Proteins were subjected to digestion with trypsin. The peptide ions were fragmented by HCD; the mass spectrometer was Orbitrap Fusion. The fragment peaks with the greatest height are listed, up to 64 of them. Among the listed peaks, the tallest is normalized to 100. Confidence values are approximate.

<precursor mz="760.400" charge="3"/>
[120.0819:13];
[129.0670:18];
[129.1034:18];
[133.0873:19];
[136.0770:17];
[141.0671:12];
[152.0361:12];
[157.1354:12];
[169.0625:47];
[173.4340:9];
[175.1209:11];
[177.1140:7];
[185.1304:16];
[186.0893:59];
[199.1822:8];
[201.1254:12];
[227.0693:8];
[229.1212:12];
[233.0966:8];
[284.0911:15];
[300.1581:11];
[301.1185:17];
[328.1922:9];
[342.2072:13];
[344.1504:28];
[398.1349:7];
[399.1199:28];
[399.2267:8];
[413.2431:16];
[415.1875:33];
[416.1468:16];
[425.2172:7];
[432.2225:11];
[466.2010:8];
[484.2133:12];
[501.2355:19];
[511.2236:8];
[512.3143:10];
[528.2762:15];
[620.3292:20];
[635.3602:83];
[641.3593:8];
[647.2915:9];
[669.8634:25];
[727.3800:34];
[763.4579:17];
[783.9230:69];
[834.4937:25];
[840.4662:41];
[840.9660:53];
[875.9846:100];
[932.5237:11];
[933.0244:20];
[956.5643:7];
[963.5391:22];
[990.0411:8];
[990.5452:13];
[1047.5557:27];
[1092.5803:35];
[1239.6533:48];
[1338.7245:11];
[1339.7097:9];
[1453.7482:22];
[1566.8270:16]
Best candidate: GQDDIAILDVFEEAKPIYSR
Reliability: confident
Chemical formula: C102H159N25O34; Calculated monoisotopic mass: 2278.1481 Da; Explained intensity: 83%; Cleavages seen: 16 of 19; Measured neutral mass: 2278.178 Da; Stretches of unproven order: G1-Q2, P16-I17, Y18-S19
Interpreted peaks:
imm(F)	120.0819
imm(Y)	136.0770
IA-CO internal	157.1354
b2-NH3	169.0625
y1	175.1209
IA internal	185.1304
b2	186.0893
DI-CO internal	201.1254
DI internal	229.1212
b3-NH3	284.0911
DIA internal	300.1581
b3	301.1185
LDV internal	328.1922
ILD internal	342.2072
DDI internal	344.1504
b4-H2O	398.1349
b4-NH3	399.1199
DIAI internal	413.2431
DDIA internal	415.1875
b4	416.1468
y3	425.2172
b5-H2O	511.2236
y10²⁺	620.3292
y5	635.3602
y11²⁺	669.8634
y12²⁺	727.3800
y6	763.4579
y13²⁺	783.9230
y7	834.4937
y14²⁺	840.4662
y14²⁺+i	840.9660
y15²⁺	875.9846
y16²⁺	932.5237
y16²⁺+i	933.0244
y8	963.5391
y17²⁺	990.0411
y17²⁺+i	990.5452
y18²⁺	1047.5557
y9	1092.5803
y10	1239.6533
y11	1338.7245
y12	1453.7482
y13	1566.8270